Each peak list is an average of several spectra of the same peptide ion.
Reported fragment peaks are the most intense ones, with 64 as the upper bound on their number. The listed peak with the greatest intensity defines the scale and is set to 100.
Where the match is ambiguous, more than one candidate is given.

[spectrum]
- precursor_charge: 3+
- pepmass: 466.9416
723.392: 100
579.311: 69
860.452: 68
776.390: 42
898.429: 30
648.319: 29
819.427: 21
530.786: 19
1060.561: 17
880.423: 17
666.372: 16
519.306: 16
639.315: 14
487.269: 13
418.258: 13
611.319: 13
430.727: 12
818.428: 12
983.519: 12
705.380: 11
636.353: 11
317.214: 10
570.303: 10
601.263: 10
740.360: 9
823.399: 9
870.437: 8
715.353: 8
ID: KIPSIHGFTTGLK
P(correct): 0.99
Elemental formula: C65H107N17O17; Intensity explained: 63%; Backbone bonds with an ion: 10 of 12
Annotated peaks: 317.214 = y3; 418.258 = y4; 430.727 = y8²⁺; 487.269 = y9²⁺; 519.306 = y5; 530.786 = y10²⁺; 570.303 = b11²⁺; 579.311 = y11²⁺; 639.315 = internal-PSIHGF; 666.372 = y6; 705.380 = y7-H2O; 723.392 = y7; 860.452 = y8; 1060.561 = y10

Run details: organism=Zea mays. These are CID spectra.